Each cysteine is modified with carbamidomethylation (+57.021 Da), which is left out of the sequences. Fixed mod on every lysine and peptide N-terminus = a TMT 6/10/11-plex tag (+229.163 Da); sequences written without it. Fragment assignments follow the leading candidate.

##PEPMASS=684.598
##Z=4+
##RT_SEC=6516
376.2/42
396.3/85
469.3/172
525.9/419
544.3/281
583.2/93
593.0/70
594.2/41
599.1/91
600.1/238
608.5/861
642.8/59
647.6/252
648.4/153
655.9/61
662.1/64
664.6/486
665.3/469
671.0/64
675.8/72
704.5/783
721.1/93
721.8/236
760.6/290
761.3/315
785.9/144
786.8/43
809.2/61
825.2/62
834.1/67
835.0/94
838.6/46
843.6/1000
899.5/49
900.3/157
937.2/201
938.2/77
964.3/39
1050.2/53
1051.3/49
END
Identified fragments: 544.3: y9++ | 608.5: y10++ | 664.6: y11++ | 721.8: y12++ | 785.9: y13++ | 843.6: y14++ | 900.3: y15++ | 964.3: y16++ | 469.3: b6++ | 525.9: b7++ | 704.5: b10++ | 761.3: b11++ | 376.2: y3-NH3+ | 655.9: y11-H2O++
Sequence: DFTSEQIDEILQN[+0.9840]HTEIVFAR
Reliability: 75%
Alternative assignments: none of these (25%)

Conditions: This sample is of Mus musculus origin. The digestion used trypsin. Fragmentation = CID. MS2 resolution: low (0.5 m/z tolerance).